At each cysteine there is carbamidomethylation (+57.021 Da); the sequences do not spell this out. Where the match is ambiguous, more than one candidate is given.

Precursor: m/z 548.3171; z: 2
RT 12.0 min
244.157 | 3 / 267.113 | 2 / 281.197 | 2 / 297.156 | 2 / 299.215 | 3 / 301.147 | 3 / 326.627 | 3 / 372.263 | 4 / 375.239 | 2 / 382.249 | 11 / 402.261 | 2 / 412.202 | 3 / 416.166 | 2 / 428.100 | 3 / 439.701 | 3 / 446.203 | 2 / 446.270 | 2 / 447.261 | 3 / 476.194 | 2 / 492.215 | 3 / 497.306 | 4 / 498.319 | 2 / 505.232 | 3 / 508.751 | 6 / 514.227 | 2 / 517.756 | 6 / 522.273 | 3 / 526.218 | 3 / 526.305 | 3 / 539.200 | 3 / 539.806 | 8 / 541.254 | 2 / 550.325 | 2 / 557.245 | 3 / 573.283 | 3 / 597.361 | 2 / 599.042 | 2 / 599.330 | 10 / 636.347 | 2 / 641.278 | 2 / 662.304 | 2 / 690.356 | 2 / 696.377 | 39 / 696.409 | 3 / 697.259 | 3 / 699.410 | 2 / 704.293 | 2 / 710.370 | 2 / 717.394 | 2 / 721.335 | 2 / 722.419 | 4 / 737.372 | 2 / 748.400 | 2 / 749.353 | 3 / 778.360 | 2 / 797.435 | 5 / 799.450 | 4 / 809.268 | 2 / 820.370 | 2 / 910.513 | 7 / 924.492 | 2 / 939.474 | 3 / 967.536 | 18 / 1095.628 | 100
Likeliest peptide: KGLTPPQAQR, 0.99
PTMs: none; Precursor mass error: +0.0 ppm; Explained intensity: 60%; Bonds covered: 6 of 9; Measured neutral mass: 1094.620 Da
What each peak is:
599.330	y5
696.377	y6
797.435	y7
910.513	y8
967.536	y9
497.306	b5
722.419	b7
281.197	b3-H2O
382.249	b4-H2O
539.806	prec-NH3 2+
1095.628	prec
297.156	internal PQA

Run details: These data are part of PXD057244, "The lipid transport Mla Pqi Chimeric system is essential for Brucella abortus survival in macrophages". Source species: Brucella abortus. Conditions of this sample: material: cell lysate; extract: Strep-tag affinity pull-down of MpcA (MagStrep XT beads). Proteolysis: trypsin. MS used: timsTOF Pro.